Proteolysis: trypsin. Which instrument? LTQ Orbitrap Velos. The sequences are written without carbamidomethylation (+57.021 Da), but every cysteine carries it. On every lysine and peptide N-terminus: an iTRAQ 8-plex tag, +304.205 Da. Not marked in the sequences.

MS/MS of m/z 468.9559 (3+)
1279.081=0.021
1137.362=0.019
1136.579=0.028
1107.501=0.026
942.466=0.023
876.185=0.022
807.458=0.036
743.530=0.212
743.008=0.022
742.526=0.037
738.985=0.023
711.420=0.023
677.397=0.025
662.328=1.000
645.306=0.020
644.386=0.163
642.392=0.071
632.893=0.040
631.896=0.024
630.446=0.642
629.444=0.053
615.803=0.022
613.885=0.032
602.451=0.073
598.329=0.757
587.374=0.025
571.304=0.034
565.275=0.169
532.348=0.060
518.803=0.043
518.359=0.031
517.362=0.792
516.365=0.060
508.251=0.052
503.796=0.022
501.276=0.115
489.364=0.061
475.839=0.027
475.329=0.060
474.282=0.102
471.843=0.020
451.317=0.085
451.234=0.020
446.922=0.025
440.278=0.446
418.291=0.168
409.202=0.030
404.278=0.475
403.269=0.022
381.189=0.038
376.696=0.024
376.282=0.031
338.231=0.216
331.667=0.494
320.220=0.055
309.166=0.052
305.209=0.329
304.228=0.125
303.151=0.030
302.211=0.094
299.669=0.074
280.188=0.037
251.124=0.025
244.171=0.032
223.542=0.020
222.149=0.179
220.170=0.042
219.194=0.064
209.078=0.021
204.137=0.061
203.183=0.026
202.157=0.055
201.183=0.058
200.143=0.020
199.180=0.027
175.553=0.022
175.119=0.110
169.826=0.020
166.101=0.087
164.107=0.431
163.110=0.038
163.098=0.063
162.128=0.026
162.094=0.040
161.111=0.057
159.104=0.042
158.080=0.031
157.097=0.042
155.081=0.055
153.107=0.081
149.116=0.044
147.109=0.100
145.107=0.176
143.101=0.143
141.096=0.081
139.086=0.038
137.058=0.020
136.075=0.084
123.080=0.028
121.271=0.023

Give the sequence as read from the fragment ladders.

With a charge of 3+, the precursor at m/z 468.9559 amounts to 1403.846 Da as a neutral molecule.

y ions read from the C-terminal end; the starting point is water plus a proton (19.018):
y1 175.119: +156.101 = R
y ion 508.251: +333.132 = a gap, perhaps F + W, or M(+15.99) + W
y ion 565.275: +57.024 = G
y ion 662.328: +97.053 = P
Spacing between the final y ion and MH+: 742.53 = a gap, not read here

We read the b series from the N-terminus, starting from a proton (1.007):
b1 404.278: +403.271 = V with the terminal +304.21
b2 517.362: +113.084 = L/I
b3 630.446: +113.084 = L/I
b4 743.530: +113.084 = L/I

From these steps alone: VLLLPG{333.132}R. Mass does not tell L from I, so L stands for either.

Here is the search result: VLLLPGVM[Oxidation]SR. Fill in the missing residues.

333.132 = VM[Oxidation]S (calculated 333.136)
Its calculated mass is 1403.848 Da, and the precursor gives 1403.846.

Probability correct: 99%
Ions assigned:
175.119: y1
299.669: y6-CH4SO²⁺
305.209: whole tag
331.667: y6²⁺
376.282: a1
404.278: b1
489.364: a2
501.276: y5-CH4SO
508.251: y4
517.362: b2
565.275: y5
598.329: y6-CH4SO
602.451: a3
630.446: b3
645.306: y6-NH3
662.328: y6
743.530: b4